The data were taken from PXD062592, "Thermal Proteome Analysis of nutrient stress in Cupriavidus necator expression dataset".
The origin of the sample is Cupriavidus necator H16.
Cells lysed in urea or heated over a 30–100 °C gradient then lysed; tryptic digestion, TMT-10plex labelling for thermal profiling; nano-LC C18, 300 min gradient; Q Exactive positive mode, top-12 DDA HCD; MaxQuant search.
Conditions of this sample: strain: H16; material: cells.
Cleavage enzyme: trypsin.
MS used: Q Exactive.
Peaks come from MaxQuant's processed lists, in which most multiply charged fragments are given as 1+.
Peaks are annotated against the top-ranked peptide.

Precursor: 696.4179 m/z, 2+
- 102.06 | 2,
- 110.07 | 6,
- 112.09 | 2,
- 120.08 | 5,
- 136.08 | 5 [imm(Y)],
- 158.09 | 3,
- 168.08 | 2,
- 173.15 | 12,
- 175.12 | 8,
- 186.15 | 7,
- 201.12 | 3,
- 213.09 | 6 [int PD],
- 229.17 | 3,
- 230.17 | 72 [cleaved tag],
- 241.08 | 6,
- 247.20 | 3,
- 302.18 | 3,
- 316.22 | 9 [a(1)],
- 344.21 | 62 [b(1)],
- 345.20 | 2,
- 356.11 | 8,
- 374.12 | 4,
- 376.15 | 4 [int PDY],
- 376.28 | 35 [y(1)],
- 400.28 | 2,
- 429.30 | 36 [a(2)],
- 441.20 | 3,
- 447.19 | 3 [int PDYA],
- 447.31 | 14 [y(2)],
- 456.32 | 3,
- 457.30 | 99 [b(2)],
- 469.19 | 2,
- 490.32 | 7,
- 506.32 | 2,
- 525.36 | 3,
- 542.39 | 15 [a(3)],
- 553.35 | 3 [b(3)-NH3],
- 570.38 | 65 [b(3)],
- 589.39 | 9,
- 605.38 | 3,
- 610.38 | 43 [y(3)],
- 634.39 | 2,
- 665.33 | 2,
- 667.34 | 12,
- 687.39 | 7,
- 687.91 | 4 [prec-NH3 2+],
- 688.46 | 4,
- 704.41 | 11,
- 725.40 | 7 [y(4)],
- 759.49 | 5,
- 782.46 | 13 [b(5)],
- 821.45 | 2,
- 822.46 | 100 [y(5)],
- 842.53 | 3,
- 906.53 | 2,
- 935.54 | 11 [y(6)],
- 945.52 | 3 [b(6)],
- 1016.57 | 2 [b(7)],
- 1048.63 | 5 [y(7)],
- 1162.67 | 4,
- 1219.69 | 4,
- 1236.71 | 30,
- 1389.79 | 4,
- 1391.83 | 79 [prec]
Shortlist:
  (+229.16)-NLIPDYAK(+229.16) [confident, 99%]
Mods: a TMT 6/10/11-plex tag on the N-terminus and a TMT 6/10/11-plex tag on K8; Theoretical neutral mass: 1390.8226 Da; Cleavages seen: 7 of 7; Protein's organism: Cupriavidus necator; Measured neutral mass: 1390.821 Da; Order not fixed by the main ion series: none